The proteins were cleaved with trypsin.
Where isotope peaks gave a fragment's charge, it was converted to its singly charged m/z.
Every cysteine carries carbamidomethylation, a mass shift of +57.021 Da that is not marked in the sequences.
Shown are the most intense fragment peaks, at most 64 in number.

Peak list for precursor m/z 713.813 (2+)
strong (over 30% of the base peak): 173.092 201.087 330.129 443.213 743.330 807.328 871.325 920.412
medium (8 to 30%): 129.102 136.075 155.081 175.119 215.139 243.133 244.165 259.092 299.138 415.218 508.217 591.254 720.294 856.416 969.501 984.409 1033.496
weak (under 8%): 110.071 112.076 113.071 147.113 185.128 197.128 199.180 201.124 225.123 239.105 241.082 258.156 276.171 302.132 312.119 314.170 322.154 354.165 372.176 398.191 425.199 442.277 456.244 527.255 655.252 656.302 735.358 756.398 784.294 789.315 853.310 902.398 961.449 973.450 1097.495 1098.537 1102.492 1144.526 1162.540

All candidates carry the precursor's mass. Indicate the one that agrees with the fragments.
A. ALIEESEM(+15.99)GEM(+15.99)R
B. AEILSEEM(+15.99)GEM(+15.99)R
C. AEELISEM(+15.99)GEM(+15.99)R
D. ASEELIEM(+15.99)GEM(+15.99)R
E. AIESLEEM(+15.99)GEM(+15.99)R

C: AEELISEM(+15.99)GEM(+15.99)R.

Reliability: confident
Interpreted peaks: 173.092 [a2]; 175.119 [y1]; 201.087 [b2]; 201.124 [IS internal]; 215.139 [EL-CO internal]; 225.123 [EL-H2O internal]; 241.082 [EE-H2O internal]; 243.133 [EL internal]; 258.156 [y2-CH4SO]; 259.092 [EE internal]; 302.132 [a3]; 312.119 [b3-H2O]; 322.154 [y2]; 330.129 [b3]; 354.165 [EEL-H2O internal]; 372.176 [EEL internal]; 415.218 [a4]; 425.199 [b4-H2O]; 443.213 [b4]; 508.217 [y4]; 591.254 [y5-CH4SO]; 655.252 [y5]; 720.294 [y6-CH4SO]; 784.294 [y6]; 807.328 [y7-CH4SO]; 853.310 [y7-H2O]; 871.325 [y7]; 920.412 [y8-CH4SO]; 984.409 [y8]; 1033.496 [y9-CH4SO]; 1097.495 [y9]; 1162.540 [y10-CH4SO]